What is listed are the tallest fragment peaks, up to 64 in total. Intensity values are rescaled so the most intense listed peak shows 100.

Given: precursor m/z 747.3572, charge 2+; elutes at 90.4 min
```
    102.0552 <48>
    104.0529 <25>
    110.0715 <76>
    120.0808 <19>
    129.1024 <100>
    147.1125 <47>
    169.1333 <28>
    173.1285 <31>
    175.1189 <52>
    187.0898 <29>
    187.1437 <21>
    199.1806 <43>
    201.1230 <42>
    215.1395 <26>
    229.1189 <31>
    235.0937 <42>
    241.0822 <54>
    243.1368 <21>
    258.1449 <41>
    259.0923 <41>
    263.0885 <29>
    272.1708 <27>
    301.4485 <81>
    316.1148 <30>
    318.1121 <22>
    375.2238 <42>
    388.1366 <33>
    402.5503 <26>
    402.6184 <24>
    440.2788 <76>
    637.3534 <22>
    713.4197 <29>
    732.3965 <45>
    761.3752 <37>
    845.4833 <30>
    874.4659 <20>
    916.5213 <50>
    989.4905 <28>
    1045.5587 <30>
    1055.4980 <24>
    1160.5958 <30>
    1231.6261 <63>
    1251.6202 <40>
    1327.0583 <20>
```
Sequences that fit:
1) MMADEALNSGLVSR (confidence 99%)
Modified residues: none | Chemical formula: C60H104N18O22S2 | Error: -1.0 ppm | Explained intensity: 32% | Cleavages seen: 7 of 13 | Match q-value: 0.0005 | Neutral mass: 1492.700 Da | Residues the ladder does not order: N8-S13
What each peak is: 1231.6261 y12+, 175.1189 y1+, 916.5213 y9+, 102.0552 imm E, 732.3965 y7+, 235.0937 a2+, 258.1449 SGL internal, 845.4833 y8+, 316.1148 b3-H2O+, 1045.5587 y10+, 1160.5958 y11+, 263.0885 b2+, 104.0529 imm M, 318.1121 MAD internal

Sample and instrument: Sample organism: Sus scrofa domesticus. Enzymatic digestion was performed using trypsin. Spectra were recorded on Q Exactive HF using HCD fragmentation.